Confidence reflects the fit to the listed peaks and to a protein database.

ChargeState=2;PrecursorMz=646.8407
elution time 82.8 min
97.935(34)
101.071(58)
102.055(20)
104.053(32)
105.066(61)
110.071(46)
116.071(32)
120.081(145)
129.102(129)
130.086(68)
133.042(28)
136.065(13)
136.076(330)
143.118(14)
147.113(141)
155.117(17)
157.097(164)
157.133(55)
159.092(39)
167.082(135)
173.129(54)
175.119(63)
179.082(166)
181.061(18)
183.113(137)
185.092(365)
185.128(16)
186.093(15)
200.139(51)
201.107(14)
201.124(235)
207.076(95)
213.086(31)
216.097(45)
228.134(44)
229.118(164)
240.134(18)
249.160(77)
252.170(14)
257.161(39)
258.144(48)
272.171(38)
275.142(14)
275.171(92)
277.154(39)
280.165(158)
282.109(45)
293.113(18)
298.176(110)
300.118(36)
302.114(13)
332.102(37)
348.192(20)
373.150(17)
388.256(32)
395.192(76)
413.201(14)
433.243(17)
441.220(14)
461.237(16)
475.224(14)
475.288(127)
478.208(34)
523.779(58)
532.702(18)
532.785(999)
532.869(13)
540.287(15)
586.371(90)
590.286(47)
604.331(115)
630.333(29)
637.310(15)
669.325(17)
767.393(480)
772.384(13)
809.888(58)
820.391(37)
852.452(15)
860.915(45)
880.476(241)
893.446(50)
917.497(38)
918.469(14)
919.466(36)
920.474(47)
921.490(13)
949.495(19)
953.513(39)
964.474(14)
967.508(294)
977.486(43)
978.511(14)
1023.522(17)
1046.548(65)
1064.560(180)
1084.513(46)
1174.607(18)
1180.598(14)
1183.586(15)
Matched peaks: 532.785 is y9^2, 767.393 is y6, 185.092 is internal PS, 136.076 is Imm-Y, 967.508 is y8, 880.476 is y7, 201.124 is a2, 1064.560 is y9, 229.118 is b2, 157.097 is internal PS-28, 147.113 is y1, 167.082 is internal PS-18, 129.102 is y1-18, 475.288 is y4, 604.331 is y5, 298.176 is a3, 275.171 is y2, 249.160 is internal IY-28, 395.192 is b4-18, 130.086 is y1-17, 1046.548 is y9-18, 101.071 is Imm-Q, 523.779 is y9-18^2, 258.144 is y2-17, 590.286 is internal PSIYE, 282.109 is internal DPS-18, 277.154 is internal IY, 257.161 is y2-18, 300.118 is internal DPS, 388.256 is y3, 213.086 is internal DP, 102.055 is Imm-E, 949.495 is y8-18, 293.113 is internal YE, 461.237 is internal PSIY, 186.093 is internal PS+i, 413.201 is b4
Top candidate: LDPSIYESLQK - 0.99
Elemental formula: C58H93N13O20 | Monoisotopic mass: 1291.6660 Da | Error: +0.7 ppm | Backbone bonds with an ion: 9 of 10 | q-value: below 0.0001 | From protein: RuvB-like helicase (NEMVEDRAFT_v1g186514, A7S760) | Taxon: Nematostella vectensis | Measured neutral mass: 1291.667 Da | Stretches of unproven order: L1-D2

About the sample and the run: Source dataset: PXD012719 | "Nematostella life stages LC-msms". In terms of species, the sample is from Nematostella vectensis. Proteins were digested with trypsin. Acquisition: HCD on Q Exactive.